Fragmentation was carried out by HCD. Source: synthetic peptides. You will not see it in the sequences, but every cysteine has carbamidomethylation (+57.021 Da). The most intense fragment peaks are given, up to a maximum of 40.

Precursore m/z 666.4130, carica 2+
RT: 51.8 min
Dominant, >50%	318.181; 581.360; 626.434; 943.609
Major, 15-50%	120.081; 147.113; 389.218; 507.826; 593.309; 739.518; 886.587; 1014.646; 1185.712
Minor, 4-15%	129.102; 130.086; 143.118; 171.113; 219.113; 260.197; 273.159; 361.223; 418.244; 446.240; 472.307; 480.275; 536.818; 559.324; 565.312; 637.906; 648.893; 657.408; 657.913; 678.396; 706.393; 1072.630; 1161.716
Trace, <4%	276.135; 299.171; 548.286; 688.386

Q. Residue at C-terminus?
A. Lysine, symbol K.

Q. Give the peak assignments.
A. 147.113 [y1 +K], 260.197 [y2 +I], 626.434 [y5 +PRI], 739.518 [y6 +L], 886.587 [y7 +F], 943.609 [y8 +G], 472.307 [y8^2], 1014.646 [y9 +A], 507.826 [y9^2], 1161.716 [y10 +F], 581.360 [y10^2], 637.906 [y11^2 +L], 171.113 [b2 +GL], 318.181 [b3 +F], 389.218 [b4 +A], 446.240 [b5 +G], 593.309 [b6 +F], 706.393 [b7 +L], 480.275 [b9^2 +PR], 1072.630 [b10 +I], 536.818 [b10^2], 1185.712 [b11 +I], 129.102 [y1-H2O], 130.086 [y1-NH3], 688.386 [b7-H2O], 143.118 [a2], 361.223 [a4], 418.244 [a5], 565.312 [a6], 678.396 [a7], 657.408 [precursor-H2O^2], 219.113 [internal FA], 276.135 [internal FAG], 120.081 [Imm-F], 657.913 [precursor-H2O^2+i]

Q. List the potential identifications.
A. GLFAGFLPRIIK [0.99]